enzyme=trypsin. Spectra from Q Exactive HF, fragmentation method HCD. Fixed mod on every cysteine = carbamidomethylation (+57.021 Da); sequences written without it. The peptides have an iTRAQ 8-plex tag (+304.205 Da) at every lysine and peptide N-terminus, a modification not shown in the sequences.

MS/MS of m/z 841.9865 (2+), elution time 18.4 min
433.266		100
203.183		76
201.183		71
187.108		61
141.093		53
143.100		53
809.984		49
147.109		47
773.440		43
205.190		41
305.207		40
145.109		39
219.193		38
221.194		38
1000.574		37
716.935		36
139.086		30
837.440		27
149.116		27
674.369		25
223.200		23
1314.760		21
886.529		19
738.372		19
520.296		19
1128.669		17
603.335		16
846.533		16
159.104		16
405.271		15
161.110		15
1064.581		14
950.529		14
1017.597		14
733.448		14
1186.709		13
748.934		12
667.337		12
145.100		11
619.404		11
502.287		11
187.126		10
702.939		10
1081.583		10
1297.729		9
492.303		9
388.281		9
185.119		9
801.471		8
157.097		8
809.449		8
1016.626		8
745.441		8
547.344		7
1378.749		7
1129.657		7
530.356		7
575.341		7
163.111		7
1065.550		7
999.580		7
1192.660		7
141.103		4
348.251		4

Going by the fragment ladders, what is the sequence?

Given a precursor m/z of 841.9865 and a charge of 2+, the neutral mass equals 1681.958 Da.

Here is the y series, read from the C-terminus and starting from water plus a proton (19.018):
y2 187.108: +168.090 = a gap that may be A + P (this step gives no order)
y3 619.404: +432.296 = K(+304.21)
y4 733.448: +114.044 = N
y5 846.533: +113.085 = L/I
y7 1016.626: +170.093 = a gap that may be A + V, or G + L/I (this step gives no order)
MH+ - last y ion: 666.34 = a gap of unknown composition

The b-ion series, read from the N-terminus, with a start of 1.007 (one proton):
b1 433.266: +432.259 = Q with the terminal +304.21
b2 520.296: +87.030 = S
b3 667.337: +147.041 = M(+15.99)
b4 738.372: +71.035 = A
b5 837.440: +99.068 = V
b6 950.529: +113.089 = L/I
b7 1064.581: +114.052 = N
Subtracting water and the last b ion from MH+: 600.37 = a gap of unknown composition

From these steps alone: QSM[Oxidation]AVLNK(168.090 Da). Any L could be I.

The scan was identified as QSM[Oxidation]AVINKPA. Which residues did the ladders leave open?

The gap of 168.090 is PA, calculated 168.090.
Whole peptide: calculated 1681.965 Da, measured 1681.958.

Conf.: 0.99
Peak identities: [(187.108, "y2"), (405.271, "a1"), (433.266, "b1"), (492.303, "a2"), (502.287, "b2-H2O"), (520.296, "b2"), (603.335, "b3-CH4SO"), (619.404, "y3"), (667.337, "b3"), (674.369, "b4-CH4SO"), (733.448, "y4"), (738.372, "b4"), (748.934, "b8++"), (773.440, "b5-CH4SO"), (809.449, "a5"), (809.984, "p-CH4SO++"), (837.440, "b5"), (846.533, "y5"), (886.529, "b6-CH4SO"), (950.529, "b6"), (1000.574, "b7-CH4SO"), (1016.626, "y7"), (1064.581, "b7"), (1186.709, "y9-CH4SO")]